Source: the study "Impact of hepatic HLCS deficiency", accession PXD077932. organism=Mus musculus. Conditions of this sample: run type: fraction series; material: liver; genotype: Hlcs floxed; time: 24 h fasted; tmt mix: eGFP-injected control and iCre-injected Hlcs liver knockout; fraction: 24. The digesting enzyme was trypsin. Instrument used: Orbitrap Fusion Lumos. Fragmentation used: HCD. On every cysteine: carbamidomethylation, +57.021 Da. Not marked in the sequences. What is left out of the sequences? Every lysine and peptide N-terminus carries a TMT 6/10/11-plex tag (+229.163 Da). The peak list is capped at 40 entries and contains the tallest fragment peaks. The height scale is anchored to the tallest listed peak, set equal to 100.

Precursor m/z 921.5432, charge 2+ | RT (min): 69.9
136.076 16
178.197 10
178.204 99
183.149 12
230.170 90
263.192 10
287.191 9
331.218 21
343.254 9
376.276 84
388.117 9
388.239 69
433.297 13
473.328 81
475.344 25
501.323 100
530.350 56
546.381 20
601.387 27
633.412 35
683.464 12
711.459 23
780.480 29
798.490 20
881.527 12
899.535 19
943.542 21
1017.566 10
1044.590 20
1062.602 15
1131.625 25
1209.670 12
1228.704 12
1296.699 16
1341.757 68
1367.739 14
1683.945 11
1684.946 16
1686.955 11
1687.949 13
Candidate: TGLPLSTYFSAVK, probability 0.95
PTMs: only the fixed ones
Molecular formula: C81[13C]8H142N16[15N]2O23
Bonds covered: 11 of 12
Order taken from the database: P4-L5
What each peak is: 501.323 (b(3)), 230.170 (whole tag), 376.276 (y(1)), 473.328 (a(3)), 388.239 (b(2)), 1341.757 (y(10)), 633.412 (y(4)), 780.480 (y(5)), 1131.625 (y(8)), 475.344 (y(2)), 711.459 (b(5)), 331.218 (b(1)), 943.542 (y(6)), 798.490 (b(6)), 546.381 (y(3)), 1044.590 (y(7)), 899.535 (b(7)), 136.076 (imm Y), 1296.699 (b(10)), 1062.602 (b(8)), 1367.739 (b(11)), 683.464 (a(5)), 1209.670 (b(9)), 881.527 (b(7)-18)